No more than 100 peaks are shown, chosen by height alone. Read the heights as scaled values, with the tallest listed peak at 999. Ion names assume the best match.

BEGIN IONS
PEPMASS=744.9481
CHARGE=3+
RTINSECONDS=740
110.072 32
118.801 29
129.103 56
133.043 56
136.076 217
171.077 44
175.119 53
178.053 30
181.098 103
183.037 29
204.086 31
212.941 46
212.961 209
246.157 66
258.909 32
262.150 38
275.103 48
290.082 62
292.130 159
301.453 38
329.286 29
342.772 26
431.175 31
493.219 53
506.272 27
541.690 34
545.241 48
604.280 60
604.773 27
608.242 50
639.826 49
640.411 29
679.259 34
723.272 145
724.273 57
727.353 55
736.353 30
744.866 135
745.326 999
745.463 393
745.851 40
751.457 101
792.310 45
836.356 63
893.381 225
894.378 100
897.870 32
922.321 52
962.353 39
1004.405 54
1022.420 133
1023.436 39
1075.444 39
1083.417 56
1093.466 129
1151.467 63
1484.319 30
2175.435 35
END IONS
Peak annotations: 133.043 imm(C(cam)), 175.119 y(1), 262.150 y(2), 493.219 y(4), 541.690 b(8)^2, 608.242 y(5), 679.259 b(5), 723.272 y(6), 724.273 y(6) iso1, 836.356 y(7), 893.381 y(8), 894.378 y(8) iso1, 1004.405 y(9)-H2O, 1022.420 y(9), 1151.467 y(10)
Best match: M[+15.9949]C[+57.0215]KDQNEC[+57.0215]EEGLDDC[+57.0215]ASR
Confidence: 0.99
Molecular formula: C82H133N27O38S4
Monoisotopic mass: 2231.8188 Da
Precursor mass error: +1.7 ppm
Cleavages seen: 10 of 17
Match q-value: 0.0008
From protein: Fibrillin-1 (fbn1, A0AC58HW06)
Measured neutral mass: 2231.822 Da

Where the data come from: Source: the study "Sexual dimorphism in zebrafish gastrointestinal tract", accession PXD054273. The material is from Danio rerio. The sample: material: gastrointestinal tract. Proteins were cut into peptides with trypsin. Fragmentation: HCD; instrument: Q Exactive HF.